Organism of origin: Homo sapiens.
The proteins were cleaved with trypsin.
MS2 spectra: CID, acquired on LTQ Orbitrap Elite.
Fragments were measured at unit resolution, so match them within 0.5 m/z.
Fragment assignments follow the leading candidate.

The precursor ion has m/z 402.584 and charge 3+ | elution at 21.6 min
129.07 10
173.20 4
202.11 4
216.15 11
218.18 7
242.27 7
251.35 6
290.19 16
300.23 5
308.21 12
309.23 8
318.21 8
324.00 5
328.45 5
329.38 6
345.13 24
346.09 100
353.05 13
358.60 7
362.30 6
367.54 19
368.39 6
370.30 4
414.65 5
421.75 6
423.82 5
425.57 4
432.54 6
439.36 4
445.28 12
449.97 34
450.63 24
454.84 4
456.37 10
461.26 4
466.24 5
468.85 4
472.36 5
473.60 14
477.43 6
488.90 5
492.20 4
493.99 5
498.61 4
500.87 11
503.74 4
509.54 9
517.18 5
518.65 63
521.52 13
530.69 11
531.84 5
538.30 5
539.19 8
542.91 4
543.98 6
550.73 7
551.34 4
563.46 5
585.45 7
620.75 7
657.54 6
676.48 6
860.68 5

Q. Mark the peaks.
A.
345.13	y(3) +PTK
473.60	y(4) +K
657.54	y(6) +AL
329.38	y(6)^2+
449.97	y(8)^2+ +LQ
518.65	y(9)^2+ +H
346.09	y(9)^3+
308.21	b(3) +GLH
367.54	b(7)^2+
530.69	b(10)^2+ +KPT
129.07	y(1)-H2O
456.37	y(4)-NH3
509.54	y(9)-H2O^2+
290.19	b(3)-H2O
521.52	b(10)-H2O^2+

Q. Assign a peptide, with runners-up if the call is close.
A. GLHLQALKPTK - near certain

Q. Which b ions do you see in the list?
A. b3, b7 and b10.

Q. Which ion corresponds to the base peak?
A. Ion: y(9)^3+. m/z: 346.09. Corresponds to the last 9 residues (HLQALKPTK), charge 3+.